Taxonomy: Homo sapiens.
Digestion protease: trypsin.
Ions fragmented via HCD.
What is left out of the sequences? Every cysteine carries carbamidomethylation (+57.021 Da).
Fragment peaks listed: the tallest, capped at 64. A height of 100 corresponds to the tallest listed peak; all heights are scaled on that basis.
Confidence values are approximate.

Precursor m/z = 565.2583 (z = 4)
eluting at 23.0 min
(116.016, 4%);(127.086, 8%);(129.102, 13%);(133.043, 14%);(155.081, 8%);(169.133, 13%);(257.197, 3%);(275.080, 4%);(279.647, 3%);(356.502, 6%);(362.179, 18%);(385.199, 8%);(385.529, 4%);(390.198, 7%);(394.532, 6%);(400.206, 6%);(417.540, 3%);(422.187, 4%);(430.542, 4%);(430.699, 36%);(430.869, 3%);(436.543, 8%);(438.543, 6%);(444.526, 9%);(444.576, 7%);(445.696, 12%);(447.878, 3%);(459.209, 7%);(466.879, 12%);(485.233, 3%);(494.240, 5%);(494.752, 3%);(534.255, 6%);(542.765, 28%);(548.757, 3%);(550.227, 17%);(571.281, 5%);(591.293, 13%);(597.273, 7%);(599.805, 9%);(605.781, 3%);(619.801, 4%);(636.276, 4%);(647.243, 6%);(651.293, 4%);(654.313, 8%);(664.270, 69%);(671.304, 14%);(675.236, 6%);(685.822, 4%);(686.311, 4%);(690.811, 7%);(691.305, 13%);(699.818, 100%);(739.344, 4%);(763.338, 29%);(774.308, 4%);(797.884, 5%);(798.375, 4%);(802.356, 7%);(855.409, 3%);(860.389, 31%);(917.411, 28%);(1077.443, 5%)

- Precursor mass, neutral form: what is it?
  The neutral mass is 2257.004 Da, from (m/z − 1.00728) × 4.

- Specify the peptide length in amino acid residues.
  20 residues in total.

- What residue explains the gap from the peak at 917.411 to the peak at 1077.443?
  They sit 160.032 apart, and that matches cysteine (C) with carbamidomethylation (residue mass 160.031).

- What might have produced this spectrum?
  KKGEDEDKGPPCGPVNCNEK, probability 0.99

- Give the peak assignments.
  int(GP-CO) 127.086
b2^2+ 129.102
imm(C(cam)) 133.043
int(GP) 155.081
b2 257.197
int(NC) 275.080
b5^2+ 279.647
b10^3+ 362.179
y3 390.198
b11^3+ 394.532
y7-NH3^2+ 422.187
y7^2+ 430.699
b12^3+ 447.878
y8^2+ 459.209
b13^3+ 466.879
b9-H2O^2+ 485.233
b9^2+ 494.240
b10-NH3^2+ 534.255
b10^2+ 542.765
y4 550.227
b11^2+ 591.293
y11^2+ 636.276
y5-NH3 647.243
y5 664.270
b12^2+ 671.304
b13-H2O^2+ 690.811
b13-NH3^2+ 691.305
b13^2+ 699.818
b14-H2O^2+ 739.344
y6 763.338
b15^2+ 797.884
b7 802.356
y7 860.389
y8 917.411
y9 1077.443

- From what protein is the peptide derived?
  Proteasome activator complex subunit 1 (PSME1, Q06323), residues 90 to 109.